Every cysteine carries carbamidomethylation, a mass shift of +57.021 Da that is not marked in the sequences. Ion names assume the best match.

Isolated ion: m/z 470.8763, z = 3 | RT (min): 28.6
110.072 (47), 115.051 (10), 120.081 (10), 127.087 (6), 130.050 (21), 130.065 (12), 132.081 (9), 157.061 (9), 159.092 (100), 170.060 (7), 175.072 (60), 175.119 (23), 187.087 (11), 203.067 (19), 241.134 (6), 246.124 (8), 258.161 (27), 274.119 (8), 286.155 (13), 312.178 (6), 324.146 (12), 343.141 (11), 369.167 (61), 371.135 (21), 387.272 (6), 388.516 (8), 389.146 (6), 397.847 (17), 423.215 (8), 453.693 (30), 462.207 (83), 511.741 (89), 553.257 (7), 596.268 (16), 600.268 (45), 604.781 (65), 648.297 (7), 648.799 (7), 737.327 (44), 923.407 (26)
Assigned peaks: 175.12 -> y1 | 312.18 -> y2 | 600.27 -> y4 | 737.33 -> y5 | 369.17 -> y5^2+ | 923.41 -> y6 | 462.21 -> y6^2+ | 511.74 -> y7^2+ | 604.78 -> y8^2+ | 648.30 -> y9^2+ | 203.07 -> b2 | 389.15 -> b3 | 453.69 -> y6-17^2+ | 596.27 -> y8-17^2+ | 371.14 -> b3-18 | 175.07 -> a2 | 246.12 -> int SW-28 | 258.16 -> int WV-28 | 274.12 -> int SW | 286.16 -> int WV | 324.15 -> int WH | 423.22 -> int VWH | 110.07 -> H immonium | 159.09 -> W immonium | 648.80 -> y9^2+ isotope
First choice: DSWVWHQCHR (confidence 0.99)
Mods: only the fixed ones; Intensity explained: 85%; Backbone bonds with an ion: 8 of 9; Observed mass: 1409.607 Da; Order not shown by the fragments: Q7-C8

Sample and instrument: This sample is of Homo sapiens origin. Sample details: strain: U2OS; material: cells; method: Q Exactive HF; fraction: F4. The peptides come from proteins digested with trypsin. MS2 fragmentation method: HCD.